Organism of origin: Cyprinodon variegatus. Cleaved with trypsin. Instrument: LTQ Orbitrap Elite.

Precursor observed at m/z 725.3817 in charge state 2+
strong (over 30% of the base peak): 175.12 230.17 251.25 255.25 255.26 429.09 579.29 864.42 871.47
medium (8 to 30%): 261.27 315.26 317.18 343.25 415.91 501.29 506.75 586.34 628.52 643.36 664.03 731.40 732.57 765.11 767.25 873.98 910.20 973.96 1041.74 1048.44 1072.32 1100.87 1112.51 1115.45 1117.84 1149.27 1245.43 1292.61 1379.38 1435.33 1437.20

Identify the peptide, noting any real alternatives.
(tmt)-LQDGLDQFER
P(correct): 98%

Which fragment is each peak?
y1 at 175.12, tag ion at 230.17, a1 at 315.26, b1 at 343.25, y4 at 579.29, b3 at 586.34, b4 at 643.36, y7 at 864.42, b6 at 871.47

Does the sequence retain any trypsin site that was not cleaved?
No missed sites.

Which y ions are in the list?
y1, y4 and y7.